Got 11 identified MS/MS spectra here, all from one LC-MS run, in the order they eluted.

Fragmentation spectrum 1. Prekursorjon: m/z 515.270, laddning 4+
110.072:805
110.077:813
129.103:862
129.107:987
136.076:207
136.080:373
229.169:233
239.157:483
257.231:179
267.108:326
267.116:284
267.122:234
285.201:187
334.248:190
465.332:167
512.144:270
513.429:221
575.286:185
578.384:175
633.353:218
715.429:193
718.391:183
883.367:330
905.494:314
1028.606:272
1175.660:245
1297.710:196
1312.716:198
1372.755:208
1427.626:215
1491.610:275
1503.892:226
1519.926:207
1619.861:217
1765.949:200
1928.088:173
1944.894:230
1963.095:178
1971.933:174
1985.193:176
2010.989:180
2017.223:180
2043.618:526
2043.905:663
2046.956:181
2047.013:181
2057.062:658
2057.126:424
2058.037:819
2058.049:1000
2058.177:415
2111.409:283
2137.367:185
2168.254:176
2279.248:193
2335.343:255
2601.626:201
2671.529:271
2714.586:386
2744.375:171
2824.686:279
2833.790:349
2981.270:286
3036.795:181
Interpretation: DNRM(+15.99)VNHFIAEFKRKH (confidence 90%)
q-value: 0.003 | Order not shown by the fragments: D1-M4, V5-N6, F8-E11, F12-H16
Ion assignments: 2058.037 precursor | 110.072 H immonium | 883.367 b7 | 267.108 b4++ | 1175.660 y9 | 1312.716 y10 | 715.429 y5

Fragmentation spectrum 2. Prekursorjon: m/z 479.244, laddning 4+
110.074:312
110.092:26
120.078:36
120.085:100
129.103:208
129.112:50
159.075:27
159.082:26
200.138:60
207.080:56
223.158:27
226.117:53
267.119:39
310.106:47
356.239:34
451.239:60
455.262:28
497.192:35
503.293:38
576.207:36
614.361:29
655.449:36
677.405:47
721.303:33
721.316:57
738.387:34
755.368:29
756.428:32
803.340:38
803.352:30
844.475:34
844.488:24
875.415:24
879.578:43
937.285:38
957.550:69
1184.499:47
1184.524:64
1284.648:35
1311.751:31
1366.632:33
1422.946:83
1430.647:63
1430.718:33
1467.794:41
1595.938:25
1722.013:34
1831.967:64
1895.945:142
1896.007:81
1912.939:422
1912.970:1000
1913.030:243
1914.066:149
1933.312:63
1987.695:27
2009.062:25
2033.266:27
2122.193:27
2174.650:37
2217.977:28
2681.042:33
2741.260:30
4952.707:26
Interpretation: KNLKFVMLHNLEHSM(+15.99)G (confidence 90%)
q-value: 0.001 | Order not shown by the fragments: K1-K4, F5-V6, M7-H9, N10-L11, S14-G16
Ion assignments: 110.074 H immonium | 957.550 b8-NH3 | 1184.524 y10 | 1430.647 y12 | 226.117 b2-NH3 | 310.106 y3 | 1467.794 b12 | 803.340 y7 | 576.207 y5 | 120.078 F immonium | 844.475 b7-NH3 | 614.361 b5-NH3 | 159.075 y2-CH4SO

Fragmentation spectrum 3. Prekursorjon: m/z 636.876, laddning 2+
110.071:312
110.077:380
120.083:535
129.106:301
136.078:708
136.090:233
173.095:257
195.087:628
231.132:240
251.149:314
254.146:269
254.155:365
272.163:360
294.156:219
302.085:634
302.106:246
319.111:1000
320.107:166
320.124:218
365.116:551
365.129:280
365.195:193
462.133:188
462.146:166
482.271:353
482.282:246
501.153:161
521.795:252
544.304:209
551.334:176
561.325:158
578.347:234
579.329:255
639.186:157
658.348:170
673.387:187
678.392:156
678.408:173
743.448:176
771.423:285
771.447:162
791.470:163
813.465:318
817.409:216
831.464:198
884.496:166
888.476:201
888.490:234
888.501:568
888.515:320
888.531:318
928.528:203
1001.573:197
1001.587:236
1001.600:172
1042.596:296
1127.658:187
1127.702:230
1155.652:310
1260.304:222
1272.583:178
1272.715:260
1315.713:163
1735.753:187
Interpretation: ASILGHVIHGGIV (confidence 99%)
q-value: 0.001 | Order not shown by the fragments: A1-I3, G5-H6
Ion assignments: 888.501 y9 | 272.163 b3 | 482.271 y5 | 110.071 H immonium | 1155.652 b12 | 1042.596 b11 | 254.146 b3-H2O | 579.329 b6 | 521.795 b11++ | 1001.587 y10 | 294.156 int(GHV) | 928.528 b9 | 365.195 int(IHGG) | 791.470 b8 | 561.325 b6-H2O | 678.392 b7

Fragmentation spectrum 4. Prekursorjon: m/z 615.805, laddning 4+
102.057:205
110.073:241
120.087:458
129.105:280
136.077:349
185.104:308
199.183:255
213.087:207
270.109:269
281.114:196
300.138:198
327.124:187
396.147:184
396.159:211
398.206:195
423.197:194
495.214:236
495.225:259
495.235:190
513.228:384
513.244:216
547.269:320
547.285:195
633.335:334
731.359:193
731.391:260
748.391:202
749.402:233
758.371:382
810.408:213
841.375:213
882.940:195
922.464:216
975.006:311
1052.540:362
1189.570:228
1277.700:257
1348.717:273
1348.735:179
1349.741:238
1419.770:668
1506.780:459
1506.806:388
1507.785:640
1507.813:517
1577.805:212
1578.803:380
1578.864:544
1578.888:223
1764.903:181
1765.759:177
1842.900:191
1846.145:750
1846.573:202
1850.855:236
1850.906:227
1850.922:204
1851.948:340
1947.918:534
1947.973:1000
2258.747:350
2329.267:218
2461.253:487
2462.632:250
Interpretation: DPGGSVPSGEASAAFERLVKENSR (confidence 90%)
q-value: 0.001 | Order not shown by the fragments: D1-P2, S5-V6, S8-A11, F15-V19, K20-R24
Ion assignments: 1947.973 y18 | 1419.770 y12 | 1507.813 y13 isotope | 1506.806 y13 | 513.228 b6 | 633.335 y5 | 270.109 b3 | 495.225 b6-H2O | 1277.700 y10 | 1349.741 y11 isotope | 213.087 b2 | 1850.922 y17 | 398.206 int(PGGSV) | 327.124 b4 | 396.147 b5-H2O | 1348.735 y11

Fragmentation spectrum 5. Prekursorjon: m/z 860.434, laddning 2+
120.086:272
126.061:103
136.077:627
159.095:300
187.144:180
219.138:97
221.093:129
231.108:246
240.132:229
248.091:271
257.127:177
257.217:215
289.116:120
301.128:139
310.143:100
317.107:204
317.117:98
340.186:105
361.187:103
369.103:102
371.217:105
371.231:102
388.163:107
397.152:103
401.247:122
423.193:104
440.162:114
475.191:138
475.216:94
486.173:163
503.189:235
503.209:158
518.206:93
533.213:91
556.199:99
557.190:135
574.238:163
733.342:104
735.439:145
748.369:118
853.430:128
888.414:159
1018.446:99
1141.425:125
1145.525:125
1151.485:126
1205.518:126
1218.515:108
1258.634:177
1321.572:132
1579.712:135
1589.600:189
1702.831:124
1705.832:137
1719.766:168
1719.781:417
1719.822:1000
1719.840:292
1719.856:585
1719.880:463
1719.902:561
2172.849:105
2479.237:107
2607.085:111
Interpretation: DSNWASKVEKLTLDN (confidence 90%)
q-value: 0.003 | Order not shown by the fragments: D1-N3, A5-V8, E9-L11, T12-N15
Ion assignments: 1719.840 precursor | 503.189 b4 | 317.107 b3 | 1258.634 b11 | 888.414 b8 | 475.191 a4 | 557.190 b5-NH3 | 289.116 a3

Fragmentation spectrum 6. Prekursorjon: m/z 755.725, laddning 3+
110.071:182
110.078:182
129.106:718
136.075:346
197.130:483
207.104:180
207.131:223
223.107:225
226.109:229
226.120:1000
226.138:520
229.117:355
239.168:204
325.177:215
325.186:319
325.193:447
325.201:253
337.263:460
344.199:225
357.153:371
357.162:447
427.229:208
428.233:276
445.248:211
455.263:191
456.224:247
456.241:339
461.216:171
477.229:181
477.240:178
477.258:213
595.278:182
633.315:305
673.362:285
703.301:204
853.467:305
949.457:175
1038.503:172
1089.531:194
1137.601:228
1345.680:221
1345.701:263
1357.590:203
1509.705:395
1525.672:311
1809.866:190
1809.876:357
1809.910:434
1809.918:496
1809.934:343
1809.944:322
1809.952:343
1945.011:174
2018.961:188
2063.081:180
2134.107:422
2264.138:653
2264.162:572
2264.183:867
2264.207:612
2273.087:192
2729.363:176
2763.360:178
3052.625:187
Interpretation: MPQVPVFTVEVKNYGVKNSE (confidence 90%)
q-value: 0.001 | Order not shown by the fragments: P2-Q3, P5-E10, K12-Y14, G15-V16, K17-E20
Ion assignments: 357.162 b3 | 2134.107 y19 | 136.075 Y immonium | 1809.934 y16 | 633.315 y6 | 428.233 a4 | 456.224 b4 | 1137.601 y10 | 477.229 y4 | 1038.503 y9

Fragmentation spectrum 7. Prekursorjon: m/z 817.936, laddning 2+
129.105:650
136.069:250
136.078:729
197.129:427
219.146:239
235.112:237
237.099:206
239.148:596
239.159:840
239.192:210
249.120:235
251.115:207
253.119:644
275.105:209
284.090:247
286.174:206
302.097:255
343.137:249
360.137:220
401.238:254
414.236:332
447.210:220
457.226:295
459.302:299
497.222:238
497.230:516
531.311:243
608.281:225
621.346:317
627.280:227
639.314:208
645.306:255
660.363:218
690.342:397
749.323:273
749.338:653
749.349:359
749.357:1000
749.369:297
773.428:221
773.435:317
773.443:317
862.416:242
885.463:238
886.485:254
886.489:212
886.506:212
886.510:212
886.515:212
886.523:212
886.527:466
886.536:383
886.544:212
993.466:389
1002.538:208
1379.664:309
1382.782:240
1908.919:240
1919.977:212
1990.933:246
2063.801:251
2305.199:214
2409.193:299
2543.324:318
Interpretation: TKTTVELLPVNGEFS (confidence 90%)
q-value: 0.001 | Order not shown by the fragments: T1-V5, P9-E13, F14-S15
Ion assignments: 253.119 y2 | 749.349 y7 | 414.236 b4-H2O | 773.443 b7 | 531.311 b5 | 862.416 y8 | 235.112 y2-H2O | 660.363 b6 | 886.523 b8

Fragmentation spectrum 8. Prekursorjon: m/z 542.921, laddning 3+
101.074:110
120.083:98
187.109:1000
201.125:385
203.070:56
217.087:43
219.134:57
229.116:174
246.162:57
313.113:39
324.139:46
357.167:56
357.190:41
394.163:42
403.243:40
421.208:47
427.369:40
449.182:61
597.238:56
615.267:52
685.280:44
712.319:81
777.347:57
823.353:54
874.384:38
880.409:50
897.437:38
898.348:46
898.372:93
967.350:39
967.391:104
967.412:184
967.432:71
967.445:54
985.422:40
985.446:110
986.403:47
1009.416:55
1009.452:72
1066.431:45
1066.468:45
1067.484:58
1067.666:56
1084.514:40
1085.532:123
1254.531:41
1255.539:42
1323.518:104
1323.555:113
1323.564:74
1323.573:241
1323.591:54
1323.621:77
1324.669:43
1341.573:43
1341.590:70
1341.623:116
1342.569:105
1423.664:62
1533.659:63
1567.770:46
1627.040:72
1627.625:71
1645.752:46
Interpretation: DLQPWHSFGADSVPA (confidence 90%)
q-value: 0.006 | Order not shown by the fragments: D1-L2, Q3-D11, P14-A15
Ion assignments: 187.109 y2 | 201.125 a2 | 1323.573 b12-H2O | 229.116 b2 | 120.083 F immonium | 712.319 b13-NH3++ | 1341.590 b12 | 1255.539 b11 isotope | 1254.531 b11

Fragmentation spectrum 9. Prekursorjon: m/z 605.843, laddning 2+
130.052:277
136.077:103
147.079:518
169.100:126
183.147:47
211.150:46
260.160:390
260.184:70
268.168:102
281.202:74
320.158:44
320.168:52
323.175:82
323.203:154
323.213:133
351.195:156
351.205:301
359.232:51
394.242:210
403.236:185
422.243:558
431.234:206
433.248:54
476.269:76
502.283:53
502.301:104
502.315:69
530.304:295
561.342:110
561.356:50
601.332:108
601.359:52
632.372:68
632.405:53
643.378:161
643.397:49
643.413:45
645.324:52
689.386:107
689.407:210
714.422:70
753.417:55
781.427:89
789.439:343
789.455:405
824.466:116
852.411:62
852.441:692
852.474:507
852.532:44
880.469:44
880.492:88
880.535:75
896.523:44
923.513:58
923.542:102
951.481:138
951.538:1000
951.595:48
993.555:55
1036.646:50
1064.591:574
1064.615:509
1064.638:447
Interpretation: APPGVPIGYVIQ (confidence 99%)
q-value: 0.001 | Order not shown by the fragments: A1-P2, P3-G4, P6-I7
Ion assignments: 951.538 b10 | 422.243 b5 | 147.079 y1 | 1064.615 b11 | 852.474 b9 | 789.455 y7 | 260.160 y2 | 351.205 int(PPGV) | 530.304 int(PIGYV) | 130.052 y1-NH3 | 689.407 b8 | 431.234 int(PIGY) | 169.100 b2 | 561.342 int(PPGVPI) | 136.077 Y immonium | 268.168 int(PIG) | 923.542 a10 | 323.175 b4 | 632.372 b7 | 433.248 int(IGYV) | 359.232 y3

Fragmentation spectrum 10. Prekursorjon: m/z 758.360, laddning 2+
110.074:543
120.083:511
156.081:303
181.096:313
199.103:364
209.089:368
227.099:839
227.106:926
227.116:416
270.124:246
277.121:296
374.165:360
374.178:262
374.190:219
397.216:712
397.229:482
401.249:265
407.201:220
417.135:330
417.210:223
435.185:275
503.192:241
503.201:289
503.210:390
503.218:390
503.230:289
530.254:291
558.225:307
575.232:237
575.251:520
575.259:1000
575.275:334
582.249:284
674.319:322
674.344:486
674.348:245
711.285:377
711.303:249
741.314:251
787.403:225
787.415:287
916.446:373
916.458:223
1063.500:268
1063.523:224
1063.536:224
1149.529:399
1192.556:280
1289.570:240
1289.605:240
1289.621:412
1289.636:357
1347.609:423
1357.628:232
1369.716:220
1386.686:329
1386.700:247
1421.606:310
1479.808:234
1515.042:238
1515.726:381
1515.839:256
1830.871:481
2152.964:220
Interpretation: EPPEFEIVGFTNH (confidence 99%)
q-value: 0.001 | Order not shown by the fragments: G9-T11, N12-H13
Ion assignments: 575.259 y5 | 227.106 b2 | 110.074 H immonium | 120.083 F immonium | 1289.621 y11 | 503.218 int(PEFE) | 1515.726 precursor | 209.089 b2-H2O | 1386.686 y12 | 674.319 y6 | 558.225 y5-NH3 | 787.415 y7 | 582.249 b5-H2O | 1192.556 y10 | 435.185 b4-H2O | 711.303 b6-H2O | 270.124 y2 | 1063.523 y9 | 916.458 y8

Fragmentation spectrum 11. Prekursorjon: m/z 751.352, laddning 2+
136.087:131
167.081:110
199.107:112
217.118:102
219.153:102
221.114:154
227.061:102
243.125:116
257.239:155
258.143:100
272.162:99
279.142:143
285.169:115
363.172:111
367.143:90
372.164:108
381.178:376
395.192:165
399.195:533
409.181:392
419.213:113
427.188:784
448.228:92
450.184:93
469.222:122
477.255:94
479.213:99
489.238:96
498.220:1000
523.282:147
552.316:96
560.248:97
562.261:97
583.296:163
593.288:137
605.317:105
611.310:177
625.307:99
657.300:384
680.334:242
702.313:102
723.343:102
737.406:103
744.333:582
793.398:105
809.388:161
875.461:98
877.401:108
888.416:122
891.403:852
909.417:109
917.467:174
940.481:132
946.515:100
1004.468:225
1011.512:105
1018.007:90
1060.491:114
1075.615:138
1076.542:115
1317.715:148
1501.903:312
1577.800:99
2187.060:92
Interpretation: (-17.03)-QDSIAIFSPTHGM(+15.99)V (confidence 90%)
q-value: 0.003 | Order not shown by the fragments: Q1-I4, T10-V14
Ion assignments: 498.220 b5 | 891.403 y8 | 427.188 b4 | 744.333 y7 | 657.300 y6 | 680.334 y7-CH4SO | 611.310 b6 | 593.288 b6-H2O | 258.143 y3-CH4SO | 272.162 int(SIA) | 560.248 y5

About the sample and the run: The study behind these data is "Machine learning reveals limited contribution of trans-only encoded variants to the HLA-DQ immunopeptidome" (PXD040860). The sample was sourced from Homo sapiens. Recorded for this sample: run type: fraction series; strain: IHW09072; material: HLA-homozygous B lymphoblastoid cells; medium: RPMI with 15% fetal bovine serum and sodium pyruvate; extract: HLA-DQ-bound peptides (SPVL3 antibody affinity eluate); fraction: RP-HPLC fraction 23. Note that the peptides were measured with no protease digestion. Source instrument: TripleTOF 5600.